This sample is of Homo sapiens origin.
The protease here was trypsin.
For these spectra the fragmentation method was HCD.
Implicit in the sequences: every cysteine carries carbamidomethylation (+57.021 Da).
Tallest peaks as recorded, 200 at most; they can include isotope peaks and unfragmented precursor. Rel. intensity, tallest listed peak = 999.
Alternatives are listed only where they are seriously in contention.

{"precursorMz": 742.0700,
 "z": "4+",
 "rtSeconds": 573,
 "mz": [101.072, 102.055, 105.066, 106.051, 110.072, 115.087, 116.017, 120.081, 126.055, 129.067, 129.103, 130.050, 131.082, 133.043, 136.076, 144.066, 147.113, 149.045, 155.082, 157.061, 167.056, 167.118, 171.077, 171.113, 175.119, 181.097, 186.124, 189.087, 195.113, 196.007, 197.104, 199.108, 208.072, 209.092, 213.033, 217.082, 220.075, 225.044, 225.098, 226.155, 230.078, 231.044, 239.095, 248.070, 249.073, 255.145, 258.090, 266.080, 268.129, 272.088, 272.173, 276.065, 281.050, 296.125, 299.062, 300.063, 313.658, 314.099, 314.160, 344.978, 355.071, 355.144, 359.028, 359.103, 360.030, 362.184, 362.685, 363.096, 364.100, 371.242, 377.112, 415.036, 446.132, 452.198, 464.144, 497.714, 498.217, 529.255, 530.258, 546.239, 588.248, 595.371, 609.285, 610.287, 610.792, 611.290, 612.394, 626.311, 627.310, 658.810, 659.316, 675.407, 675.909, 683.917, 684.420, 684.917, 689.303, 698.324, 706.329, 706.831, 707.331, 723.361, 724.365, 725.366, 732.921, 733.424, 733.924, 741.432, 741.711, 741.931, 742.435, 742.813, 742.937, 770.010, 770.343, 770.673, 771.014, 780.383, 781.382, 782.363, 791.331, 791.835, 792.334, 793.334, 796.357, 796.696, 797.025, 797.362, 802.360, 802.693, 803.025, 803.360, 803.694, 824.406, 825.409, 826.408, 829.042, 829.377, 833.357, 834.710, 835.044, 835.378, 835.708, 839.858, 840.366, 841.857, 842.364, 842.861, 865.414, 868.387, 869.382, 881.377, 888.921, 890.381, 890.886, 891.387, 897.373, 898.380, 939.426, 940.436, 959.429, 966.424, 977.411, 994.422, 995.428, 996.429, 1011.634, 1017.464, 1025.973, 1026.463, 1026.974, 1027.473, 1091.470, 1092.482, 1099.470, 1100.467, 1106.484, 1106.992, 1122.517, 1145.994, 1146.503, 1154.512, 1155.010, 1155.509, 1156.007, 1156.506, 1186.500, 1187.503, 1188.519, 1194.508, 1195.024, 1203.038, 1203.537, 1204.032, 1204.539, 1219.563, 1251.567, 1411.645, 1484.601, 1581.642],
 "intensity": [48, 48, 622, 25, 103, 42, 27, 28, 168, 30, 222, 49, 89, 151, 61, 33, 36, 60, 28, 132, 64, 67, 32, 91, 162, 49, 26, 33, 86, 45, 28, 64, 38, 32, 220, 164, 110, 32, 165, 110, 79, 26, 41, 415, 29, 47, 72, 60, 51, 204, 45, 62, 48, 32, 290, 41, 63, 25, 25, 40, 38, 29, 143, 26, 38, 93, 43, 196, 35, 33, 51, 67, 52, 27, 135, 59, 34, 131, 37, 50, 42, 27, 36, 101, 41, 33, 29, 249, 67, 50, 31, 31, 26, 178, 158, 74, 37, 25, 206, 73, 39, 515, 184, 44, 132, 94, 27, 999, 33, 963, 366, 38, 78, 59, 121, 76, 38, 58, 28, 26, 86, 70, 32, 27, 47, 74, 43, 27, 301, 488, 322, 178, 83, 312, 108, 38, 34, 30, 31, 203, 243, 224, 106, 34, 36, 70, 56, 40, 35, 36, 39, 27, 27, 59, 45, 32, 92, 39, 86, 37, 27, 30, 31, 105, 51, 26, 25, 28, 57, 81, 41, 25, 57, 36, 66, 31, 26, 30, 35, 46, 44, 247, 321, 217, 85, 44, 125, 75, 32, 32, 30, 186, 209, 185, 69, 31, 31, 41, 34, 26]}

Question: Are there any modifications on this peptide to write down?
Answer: The answer is no.

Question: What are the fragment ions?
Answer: 102.06 (imm E) | 133.04 (imm C(cam)) | 175.12 (y1) | 220.08 (a2) | 248.07 (b2) | 249.07 (b2 13C) | 255.15 (y2-17) | 272.17 (y2) | 313.66 (y5^2+) | 314.16 (y5^2+ 13C) | 355.14 (int PPC) | 359.10 (int CDT-18) | 362.18 (y6^2+) | 362.69 (y6^2+ 13C) | 363.10 (b3) | 364.10 (b3 13C) | 377.11 (int CDT) | 446.13 (b4-18) | 452.20 (int PPPC) | 464.14 (b4) | 529.26 (y4) | 530.26 (y4 13C) | 588.25 (int PKSCD) | 609.29 (y5-17) | 626.31 (y5) | 627.31 (y5 13C) | 706.33 (y12^2+) | 706.83 (y12^2+ 13C) | 707.33 (y12^2+ 13C2) | 723.36 (y6) | 724.37 (y6 13C) | 725.37 (y6 13C2) | 770.01 (y19^3+) | 770.34 (y19^3+ 13C) | 770.67 (y19^3+ 13C2) | 802.36 (y20^3+) | 802.69 (y20^3+ 13C) | 803.03 (y20^3+ 13C2) | 803.36 (y20^3+ 13C3) | 824.41 (y7) | 825.41 (y7 13C) | 826.41 (y7 13C2) | 834.71 (y21^3+) | 835.04 (y21^3+ 13C) | 835.38 (y21^3+ 13C2) | 835.71 (y21^3+ 13C3) | 868.39 (y22^3+) | 881.38 (b15-18^2+) | 890.38 (b15^2+) | 890.89 (b15^2+ 13C) | 891.39 (b15^2+ 13C2) | 939.43 (y8) | 940.44 (y8 13C) | 1017.46 (y17-17^2+) | 1025.97 (y17^2+) | 1099.47 (y9) | 1100.47 (y9 13C) | 1145.99 (y19-17^2+) | 1146.50 (y19-17^2+ 13C) | 1154.51 (y19^2+) | 1155.01 (y19^2+ 13C) | 1155.51 (y19^2+ 13C2) | 1156.01 (y19^2+ 13C3) | 1186.50 (y10) | 1187.50 (y10 13C) | 1203.04 (y20^2+) | 1203.54 (y20^2+ 13C) | 1204.03 (y20^2+ 13C2) | 1204.54 (y20^2+ 13C3) | 1251.57 (y21^2+) | 1411.65 (y12)

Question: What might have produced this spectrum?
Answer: SCDTPPPCPRCPEPKSCDTPPPCPR
Confidence: confident, 99%

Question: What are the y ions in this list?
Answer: y1, y2, y4, y5, y6, y7, y8, y9, y10, y12, y17, y19, y20, y21 and y22.

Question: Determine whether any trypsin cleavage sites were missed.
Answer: Missed cleavages: 2; C-terminal to R10 and K15.